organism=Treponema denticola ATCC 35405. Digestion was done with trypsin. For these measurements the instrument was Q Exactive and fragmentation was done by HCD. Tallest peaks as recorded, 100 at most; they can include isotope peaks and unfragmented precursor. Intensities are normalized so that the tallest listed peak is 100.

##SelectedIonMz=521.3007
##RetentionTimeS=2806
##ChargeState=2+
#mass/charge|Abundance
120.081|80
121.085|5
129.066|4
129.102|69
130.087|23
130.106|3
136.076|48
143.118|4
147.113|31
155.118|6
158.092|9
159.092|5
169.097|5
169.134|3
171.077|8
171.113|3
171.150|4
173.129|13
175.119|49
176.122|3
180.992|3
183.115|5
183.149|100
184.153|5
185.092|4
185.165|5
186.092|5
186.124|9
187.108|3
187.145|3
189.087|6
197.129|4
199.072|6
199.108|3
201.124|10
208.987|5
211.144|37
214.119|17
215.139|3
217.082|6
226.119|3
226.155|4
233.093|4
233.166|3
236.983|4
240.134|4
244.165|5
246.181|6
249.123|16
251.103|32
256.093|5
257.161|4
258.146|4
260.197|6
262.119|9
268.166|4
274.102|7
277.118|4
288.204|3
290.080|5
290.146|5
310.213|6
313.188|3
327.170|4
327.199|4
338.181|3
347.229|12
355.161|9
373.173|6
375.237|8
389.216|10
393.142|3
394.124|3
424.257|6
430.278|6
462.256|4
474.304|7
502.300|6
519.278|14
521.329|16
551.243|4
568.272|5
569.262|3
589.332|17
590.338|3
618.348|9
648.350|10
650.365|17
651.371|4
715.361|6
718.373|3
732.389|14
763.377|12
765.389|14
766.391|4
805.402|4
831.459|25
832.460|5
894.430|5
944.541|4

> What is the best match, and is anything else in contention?
PIVNVGDTVK (99%)

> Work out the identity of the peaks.
  129.102 y1-H2O+
  130.087 y1-NH3+
  130.106 y1-H2O+ isotope
  147.113 y1+
  183.149 a2+
  184.153 a2+ isotope
  211.144 b2+
  246.181 y2+
  256.093 internal GDT-H2O
  274.102 internal GDT
  310.213 b3+
  313.188 internal VNV
  347.229 y3+
  373.173 internal VGDT
  424.257 b4+
  462.256 y4+
  519.278 y5+
  618.348 y6+
  715.361 y7-NH3+
  732.389 y7+
  831.459 y8+
  832.460 y8+ isotope
  944.541 y9+

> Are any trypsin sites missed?
There are none.